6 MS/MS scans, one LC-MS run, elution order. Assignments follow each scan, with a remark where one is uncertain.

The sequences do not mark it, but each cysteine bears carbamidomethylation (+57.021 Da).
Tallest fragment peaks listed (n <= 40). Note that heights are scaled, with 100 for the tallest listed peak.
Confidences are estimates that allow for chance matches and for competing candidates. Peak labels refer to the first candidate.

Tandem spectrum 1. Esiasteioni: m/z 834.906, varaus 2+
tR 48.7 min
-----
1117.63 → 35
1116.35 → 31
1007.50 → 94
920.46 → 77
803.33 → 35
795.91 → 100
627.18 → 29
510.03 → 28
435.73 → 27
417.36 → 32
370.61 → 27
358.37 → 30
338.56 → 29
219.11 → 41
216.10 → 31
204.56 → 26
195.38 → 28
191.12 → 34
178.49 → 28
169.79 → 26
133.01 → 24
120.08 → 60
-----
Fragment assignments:
ion	m/z
y9	920.46
y10	1007.50
b2	219.11
a2	191.12
immonium F	120.08
Plausible peptides:
* AFETNVSPSSVTTNSK (about even)

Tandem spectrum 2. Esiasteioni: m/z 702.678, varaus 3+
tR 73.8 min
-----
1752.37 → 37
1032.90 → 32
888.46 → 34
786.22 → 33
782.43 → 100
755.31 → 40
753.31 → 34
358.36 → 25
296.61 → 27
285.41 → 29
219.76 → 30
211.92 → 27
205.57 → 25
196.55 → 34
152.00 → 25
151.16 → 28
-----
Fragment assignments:
ion	m/z
y6	782.43
y15^2	888.46
b7	755.31
Plausible peptides:
* MQAASHEPPEFVPYPHLR (about even)

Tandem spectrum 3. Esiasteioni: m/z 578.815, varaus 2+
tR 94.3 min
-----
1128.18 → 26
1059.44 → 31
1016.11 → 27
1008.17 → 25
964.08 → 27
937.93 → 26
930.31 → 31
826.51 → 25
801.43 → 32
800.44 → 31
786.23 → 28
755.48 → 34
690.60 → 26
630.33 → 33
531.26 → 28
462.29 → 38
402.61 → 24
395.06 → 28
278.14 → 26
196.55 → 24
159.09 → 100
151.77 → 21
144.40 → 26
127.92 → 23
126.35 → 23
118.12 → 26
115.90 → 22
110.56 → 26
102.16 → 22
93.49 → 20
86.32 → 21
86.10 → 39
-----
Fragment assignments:
ion	m/z
y5	531.26
y6	630.33
y8	800.44
immonium L/I	86.10
immonium W	159.09
y8 iso1	801.43
Plausible peptides:
* GLWGLVNNAGR (highly likely)

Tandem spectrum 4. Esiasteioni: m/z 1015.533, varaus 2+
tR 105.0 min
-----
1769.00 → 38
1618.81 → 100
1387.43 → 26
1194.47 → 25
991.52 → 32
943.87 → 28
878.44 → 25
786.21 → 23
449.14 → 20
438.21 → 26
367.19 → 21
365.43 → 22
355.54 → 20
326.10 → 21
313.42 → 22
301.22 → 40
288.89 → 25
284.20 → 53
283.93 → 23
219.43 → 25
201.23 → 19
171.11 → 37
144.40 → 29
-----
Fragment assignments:
ion	m/z
y8	878.44
y9	991.52
y15	1618.81
b2	171.11
b3	284.20
Plausible peptides:
* VALQPLDNSTISLQMGTNK (highly likely)

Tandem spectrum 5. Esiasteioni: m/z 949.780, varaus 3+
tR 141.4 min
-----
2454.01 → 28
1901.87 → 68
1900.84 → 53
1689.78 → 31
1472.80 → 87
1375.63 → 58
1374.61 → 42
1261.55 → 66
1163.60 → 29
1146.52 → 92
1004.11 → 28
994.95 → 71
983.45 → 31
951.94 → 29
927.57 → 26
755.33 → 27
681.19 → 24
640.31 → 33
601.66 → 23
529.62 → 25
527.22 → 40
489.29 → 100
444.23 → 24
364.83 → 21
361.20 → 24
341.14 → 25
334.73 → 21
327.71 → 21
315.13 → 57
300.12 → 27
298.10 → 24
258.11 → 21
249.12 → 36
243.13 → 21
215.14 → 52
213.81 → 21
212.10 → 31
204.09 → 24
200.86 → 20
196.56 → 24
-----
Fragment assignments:
ion	m/z
y3	489.29
y7	983.45
y8	1146.52
y9	1261.55
y14	1900.84
b3	315.13
b3-NH3	298.10
internal SPD	300.12
internal PDWQ	527.22
internal PDWQI	640.31
internal PDWQID	755.33
Plausible peptides:
* GQELAFTLSPDWQIDYESYDWRK (highly likely)

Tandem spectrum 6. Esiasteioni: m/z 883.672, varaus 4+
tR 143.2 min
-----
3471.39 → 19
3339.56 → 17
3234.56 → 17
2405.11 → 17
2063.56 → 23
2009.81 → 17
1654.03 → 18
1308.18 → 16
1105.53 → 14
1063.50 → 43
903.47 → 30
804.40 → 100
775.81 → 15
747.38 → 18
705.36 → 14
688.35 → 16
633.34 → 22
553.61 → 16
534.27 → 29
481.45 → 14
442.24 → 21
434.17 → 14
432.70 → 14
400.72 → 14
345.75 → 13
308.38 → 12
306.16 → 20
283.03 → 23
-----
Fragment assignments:
ion	m/z
y2	306.16
y4	534.27
y5	633.34
y6	747.38
y7	804.40
y8	903.47
y9	1063.50
b6	705.36
b12^2	688.35
b31-H2O	3339.56
Plausible peptides:
* DHNKPINQVLSEMTGGGVDFSLECVGNVEVMR (highly likely)

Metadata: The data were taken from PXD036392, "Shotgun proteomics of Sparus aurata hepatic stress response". Species sampled: Sparus aurata. The sample was digested using trypsin. The data come from Q Exactive.